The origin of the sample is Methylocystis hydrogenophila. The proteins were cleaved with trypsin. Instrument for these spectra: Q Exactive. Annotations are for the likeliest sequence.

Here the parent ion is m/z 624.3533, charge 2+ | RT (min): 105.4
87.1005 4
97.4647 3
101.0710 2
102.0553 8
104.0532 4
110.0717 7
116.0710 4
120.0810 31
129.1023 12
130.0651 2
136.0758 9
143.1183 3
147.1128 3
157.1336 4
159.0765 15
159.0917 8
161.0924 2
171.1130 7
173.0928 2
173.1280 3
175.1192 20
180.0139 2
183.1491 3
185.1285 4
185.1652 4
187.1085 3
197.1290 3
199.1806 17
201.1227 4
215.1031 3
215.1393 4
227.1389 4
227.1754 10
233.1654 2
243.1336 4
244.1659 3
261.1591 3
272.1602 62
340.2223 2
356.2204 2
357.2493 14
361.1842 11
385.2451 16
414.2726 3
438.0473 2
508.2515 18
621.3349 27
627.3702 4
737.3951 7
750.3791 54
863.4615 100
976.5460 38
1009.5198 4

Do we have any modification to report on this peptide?
The answer is no.

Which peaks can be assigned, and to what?
mz,ion
175.1192,y1 +R
361.1842,y3 +GE
508.2515,y4 +F
621.3349,y5 +I
750.3791,y6 +E
863.4615,y7 +L
976.5460,y8 +I
159.0765,b2 +TG
272.1602,b3 +L
385.2451,b4 +I
627.3702,b6 +LE
244.1659,a3
357.2493,a4
143.1183,internal GL-CO
171.1130,internal GL
199.1806,internal LI-CO
215.1393,internal LE-CO
227.1754,internal LI
233.1654,internal IF-CO
243.1336,internal LE
261.1591,internal IF
356.2204,internal ILE
102.0553,immonium E
120.0810,immonium F

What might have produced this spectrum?
#1 TGLILEIFGER: almost certain, 99%

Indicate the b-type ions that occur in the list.
b2, b3, b4 and b6.

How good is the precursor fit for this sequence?
m/z calculated: 624.3533. Resulting error: -0.1 ppm.

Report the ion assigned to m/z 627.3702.
The peak at m/z 627.3702 is the ion b6, which here means the first 6 residues (TGLILE), charge 1+.